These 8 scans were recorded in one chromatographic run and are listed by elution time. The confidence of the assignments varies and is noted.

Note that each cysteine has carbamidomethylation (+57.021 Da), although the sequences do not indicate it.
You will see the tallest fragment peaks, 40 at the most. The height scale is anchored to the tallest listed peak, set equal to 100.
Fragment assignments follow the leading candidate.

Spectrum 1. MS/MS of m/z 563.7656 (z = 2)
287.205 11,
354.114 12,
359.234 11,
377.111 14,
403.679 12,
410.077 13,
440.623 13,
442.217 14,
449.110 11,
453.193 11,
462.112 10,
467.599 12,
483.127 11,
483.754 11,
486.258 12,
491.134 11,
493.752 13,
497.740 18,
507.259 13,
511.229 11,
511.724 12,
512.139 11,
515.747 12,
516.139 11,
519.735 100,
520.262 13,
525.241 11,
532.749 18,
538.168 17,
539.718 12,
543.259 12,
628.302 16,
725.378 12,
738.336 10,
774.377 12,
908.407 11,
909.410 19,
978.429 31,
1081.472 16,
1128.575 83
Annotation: none made
Leading candidate: none found

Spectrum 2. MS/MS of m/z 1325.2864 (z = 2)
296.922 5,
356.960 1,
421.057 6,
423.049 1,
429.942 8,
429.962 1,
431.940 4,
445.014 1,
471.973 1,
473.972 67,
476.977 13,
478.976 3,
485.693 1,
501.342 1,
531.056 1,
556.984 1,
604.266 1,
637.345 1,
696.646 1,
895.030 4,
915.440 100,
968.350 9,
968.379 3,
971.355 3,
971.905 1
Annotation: none made
Leading candidate: none found

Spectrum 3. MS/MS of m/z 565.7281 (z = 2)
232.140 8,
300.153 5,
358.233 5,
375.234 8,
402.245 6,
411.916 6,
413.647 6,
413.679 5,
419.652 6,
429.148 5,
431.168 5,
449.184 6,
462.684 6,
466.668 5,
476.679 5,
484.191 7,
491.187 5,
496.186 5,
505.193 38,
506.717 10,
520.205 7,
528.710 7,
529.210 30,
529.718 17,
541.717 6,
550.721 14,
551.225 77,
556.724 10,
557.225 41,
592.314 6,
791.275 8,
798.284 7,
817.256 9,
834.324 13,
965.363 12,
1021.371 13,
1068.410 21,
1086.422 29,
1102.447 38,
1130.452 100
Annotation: none made
Leading candidate: no confident match

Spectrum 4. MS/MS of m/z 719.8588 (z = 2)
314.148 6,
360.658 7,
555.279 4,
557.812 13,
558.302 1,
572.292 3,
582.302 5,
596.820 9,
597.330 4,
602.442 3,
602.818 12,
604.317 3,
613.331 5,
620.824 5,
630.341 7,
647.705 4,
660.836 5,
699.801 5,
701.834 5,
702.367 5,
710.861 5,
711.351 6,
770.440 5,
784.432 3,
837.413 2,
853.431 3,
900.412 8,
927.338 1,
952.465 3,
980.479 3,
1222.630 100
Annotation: none made
Leading candidate: no confident match

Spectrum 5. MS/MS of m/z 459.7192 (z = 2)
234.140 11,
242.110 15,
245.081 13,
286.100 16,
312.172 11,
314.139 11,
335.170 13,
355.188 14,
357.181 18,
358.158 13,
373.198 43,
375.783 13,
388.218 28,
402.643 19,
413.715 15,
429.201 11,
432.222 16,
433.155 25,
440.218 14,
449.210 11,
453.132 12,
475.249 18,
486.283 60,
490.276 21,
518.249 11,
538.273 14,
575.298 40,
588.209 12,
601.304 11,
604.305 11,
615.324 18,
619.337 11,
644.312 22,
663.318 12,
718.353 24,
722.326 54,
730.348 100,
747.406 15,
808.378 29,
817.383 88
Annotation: none made
Leading candidate: no confident match

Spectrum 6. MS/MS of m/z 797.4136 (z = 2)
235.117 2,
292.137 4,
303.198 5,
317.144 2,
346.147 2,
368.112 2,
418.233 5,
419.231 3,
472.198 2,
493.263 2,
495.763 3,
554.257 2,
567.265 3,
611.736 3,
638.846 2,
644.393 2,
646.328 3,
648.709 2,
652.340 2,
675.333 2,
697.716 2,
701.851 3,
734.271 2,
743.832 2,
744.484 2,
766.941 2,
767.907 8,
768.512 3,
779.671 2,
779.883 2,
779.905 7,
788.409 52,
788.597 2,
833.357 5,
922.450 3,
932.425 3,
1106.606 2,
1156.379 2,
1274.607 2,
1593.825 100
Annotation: none made
Leading candidate: none found

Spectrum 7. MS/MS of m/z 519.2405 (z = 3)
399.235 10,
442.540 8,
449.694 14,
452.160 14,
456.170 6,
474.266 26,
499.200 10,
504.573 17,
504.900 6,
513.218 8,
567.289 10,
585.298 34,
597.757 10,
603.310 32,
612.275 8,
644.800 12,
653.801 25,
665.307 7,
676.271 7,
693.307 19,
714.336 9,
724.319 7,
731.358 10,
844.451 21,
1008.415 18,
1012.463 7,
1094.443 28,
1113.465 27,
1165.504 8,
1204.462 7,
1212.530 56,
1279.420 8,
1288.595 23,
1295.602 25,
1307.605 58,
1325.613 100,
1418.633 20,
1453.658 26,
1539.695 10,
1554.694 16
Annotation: none made
Leading candidate: no reliable match

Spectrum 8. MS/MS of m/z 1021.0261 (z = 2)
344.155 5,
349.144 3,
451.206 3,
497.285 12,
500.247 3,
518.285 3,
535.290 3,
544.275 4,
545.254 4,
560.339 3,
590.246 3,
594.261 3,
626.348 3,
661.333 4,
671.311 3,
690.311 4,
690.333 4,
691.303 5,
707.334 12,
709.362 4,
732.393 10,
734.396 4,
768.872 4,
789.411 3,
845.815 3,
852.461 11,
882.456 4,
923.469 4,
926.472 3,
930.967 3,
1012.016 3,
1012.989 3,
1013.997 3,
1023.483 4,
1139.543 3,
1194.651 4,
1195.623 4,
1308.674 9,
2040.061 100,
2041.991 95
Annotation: none made
Leading candidate: not identified

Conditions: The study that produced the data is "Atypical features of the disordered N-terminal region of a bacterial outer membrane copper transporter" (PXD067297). The sample is from Caulobacter vibrioides NA1000. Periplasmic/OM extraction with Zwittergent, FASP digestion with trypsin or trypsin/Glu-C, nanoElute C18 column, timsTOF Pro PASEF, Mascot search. Experimental condition: strain: NA1000; medium: PYE. Enzyme: trypsin. Acquired on timsTOF Pro.